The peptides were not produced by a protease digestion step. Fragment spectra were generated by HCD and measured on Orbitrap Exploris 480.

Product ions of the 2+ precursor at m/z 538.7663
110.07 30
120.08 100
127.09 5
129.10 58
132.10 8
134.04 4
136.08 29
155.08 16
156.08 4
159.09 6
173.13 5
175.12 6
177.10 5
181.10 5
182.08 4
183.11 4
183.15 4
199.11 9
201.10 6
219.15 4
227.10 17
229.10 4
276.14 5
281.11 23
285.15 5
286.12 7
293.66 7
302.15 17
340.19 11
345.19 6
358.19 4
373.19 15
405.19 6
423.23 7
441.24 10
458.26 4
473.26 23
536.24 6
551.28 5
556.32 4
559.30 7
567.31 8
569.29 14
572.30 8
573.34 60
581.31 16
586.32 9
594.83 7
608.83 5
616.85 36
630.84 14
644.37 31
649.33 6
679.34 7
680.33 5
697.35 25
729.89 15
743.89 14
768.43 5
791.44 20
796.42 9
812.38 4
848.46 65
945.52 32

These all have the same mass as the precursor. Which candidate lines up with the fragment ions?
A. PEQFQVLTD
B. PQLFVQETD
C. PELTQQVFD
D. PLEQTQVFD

Choice C, PELTQQVFD.

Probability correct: 99%
Identified fragments: F immonium at 120.08 | b6 at 697.35 | y2 at 281.11 | b2 at 227.10 | b5 at 569.29 | b3 at 340.19 | b4 at 441.24 | a2 at 199.11 | b7 at 796.42 | b4-H2O at 423.23 | b6-H2O at 679.34 | b6-NH3 at 680.33 | b5-H2O at 551.28 | a7 at 768.43 | y1 at 134.04
Likely also present: MPGFAPLTSR, charge 2, m/z 538.78; its peaks: y1 at 175.12 | b3 at 286.12 | y5 at 573.34 | y6 at 644.37 | y7 at 791.44 | y8 at 848.46 | y9 at 945.52